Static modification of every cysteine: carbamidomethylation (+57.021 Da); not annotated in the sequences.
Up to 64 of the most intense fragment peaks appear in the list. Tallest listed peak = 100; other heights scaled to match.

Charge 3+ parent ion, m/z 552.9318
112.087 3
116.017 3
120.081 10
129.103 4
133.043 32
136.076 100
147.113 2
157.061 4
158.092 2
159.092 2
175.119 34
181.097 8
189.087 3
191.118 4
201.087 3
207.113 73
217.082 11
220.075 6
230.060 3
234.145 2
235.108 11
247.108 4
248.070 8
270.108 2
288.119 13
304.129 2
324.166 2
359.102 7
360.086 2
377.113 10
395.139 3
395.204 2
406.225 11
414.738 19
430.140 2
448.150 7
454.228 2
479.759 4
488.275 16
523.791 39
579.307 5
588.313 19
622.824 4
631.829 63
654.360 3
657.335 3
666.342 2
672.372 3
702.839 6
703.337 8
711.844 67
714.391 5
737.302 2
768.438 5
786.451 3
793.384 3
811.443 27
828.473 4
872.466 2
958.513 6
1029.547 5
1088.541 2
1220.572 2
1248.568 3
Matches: {"AYCSEAFPSRALER": "98%"}
Formula: C71H109N21O23S; Theoretical neutral mass: 1655.7726 Da; Precursor mass error: +0.6 ppm; Neutral mass: 1655.774 Da
Peaks accounted for:
y1	175.119
y7	828.473
y7++	414.738
y9++	523.791
y10++	588.313
y11++	631.829
y12++	711.844
b2	235.108
b3	395.139
y1-NH3	158.092
y6-NH3	714.391
y7-NH3	811.443
y7-NH3++	406.225
y8-NH3	958.513
y8-NH3++	479.759
y9-NH3	1029.547
y10-H2O++	579.307
y11-H2O++	622.824
y12-H2O++	702.839
y12-NH3++	703.337
a2	207.113
int. SE-CO	189.087
int. EA	201.087
int. SE	217.082
int. CS-CO	220.075
int. CS-H2O	230.060
int. CS	248.070
int. SEA-H2O	270.108
int. SEA	288.119
int. CSE-H2O	359.102
int. CSE	377.113
int. CSEA	448.150
int. PSRALE	654.360
imm(R-NH3)	112.087
imm(F)	120.081
imm(C(cam))	133.043
imm(Y)	136.076

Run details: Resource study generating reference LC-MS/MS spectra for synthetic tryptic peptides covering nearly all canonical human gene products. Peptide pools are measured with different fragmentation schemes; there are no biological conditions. Sample details: run type: standard. The technique used to fragment the peptides was HCD. No biological sample was used; the peptides were synthesised.